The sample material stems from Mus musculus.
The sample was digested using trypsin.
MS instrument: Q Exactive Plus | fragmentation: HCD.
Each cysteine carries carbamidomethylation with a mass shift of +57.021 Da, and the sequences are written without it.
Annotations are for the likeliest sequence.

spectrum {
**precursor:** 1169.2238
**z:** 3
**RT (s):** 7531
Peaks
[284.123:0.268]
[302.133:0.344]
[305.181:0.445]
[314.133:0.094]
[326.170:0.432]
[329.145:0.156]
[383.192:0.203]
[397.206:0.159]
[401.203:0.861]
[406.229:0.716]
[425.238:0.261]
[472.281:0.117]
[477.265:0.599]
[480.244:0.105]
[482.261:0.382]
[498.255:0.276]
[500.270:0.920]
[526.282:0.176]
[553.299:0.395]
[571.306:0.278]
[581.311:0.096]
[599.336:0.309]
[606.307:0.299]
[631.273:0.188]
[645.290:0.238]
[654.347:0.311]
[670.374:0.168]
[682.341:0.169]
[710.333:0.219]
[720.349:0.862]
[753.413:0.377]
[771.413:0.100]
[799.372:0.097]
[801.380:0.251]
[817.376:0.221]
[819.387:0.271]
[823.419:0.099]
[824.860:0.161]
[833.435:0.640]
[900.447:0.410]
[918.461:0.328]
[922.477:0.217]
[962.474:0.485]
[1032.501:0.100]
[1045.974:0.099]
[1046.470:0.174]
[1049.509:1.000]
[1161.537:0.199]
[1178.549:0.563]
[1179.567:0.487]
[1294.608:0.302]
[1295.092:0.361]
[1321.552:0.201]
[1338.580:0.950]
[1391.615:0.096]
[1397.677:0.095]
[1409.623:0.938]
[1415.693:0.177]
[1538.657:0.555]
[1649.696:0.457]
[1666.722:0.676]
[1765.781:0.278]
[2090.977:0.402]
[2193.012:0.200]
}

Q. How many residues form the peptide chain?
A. A total of 33 residues.

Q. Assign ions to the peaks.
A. y3 +GTK 305.181, y4 +T 406.229, y5 +A 477.265, y6 +E 606.307, y7 +N 720.349, y8 +L 833.435, y9 +E 962.474, y10 +S 1049.509, y11 +E 1178.549, y12 +C 1338.580, y13 +A 1409.623, y14 +E 1538.657, y15 +Q 1666.722, y16 +V 1765.781, y19²⁺ +PDL 1045.974, y24²⁺ 1294.608, b4 401.203, b5 +V 500.270, b6 +V 599.336, b7 +A 670.374, b8 +T 771.413, b9 +M[Oxidation] 918.461, b14 1415.693, y11-NH3 1161.537, y12-NH3 1321.552, y13-H2O 1391.615, y15-NH3 1649.696, y15-H2O²⁺ 824.860, b4-H2O 383.192, b5-H2O 482.261, b8-H2O 753.413, b9-H2O 900.447, b14-H2O 1397.677, internal PEG 284.123, internal TEA 302.133, internal TPD 314.133, internal PDL 326.170, internal QEA 329.145, internal PEGL 397.206, internal PDLV 425.238, internal PEGLT 498.255, internal PDLVQ 553.299, internal PDLVQE 682.341, y19²⁺ M+1 1046.470

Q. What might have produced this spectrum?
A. VTEAVVATM[Oxidation]PEGLTPDLVQEACESELNEATGTK
Certainty: high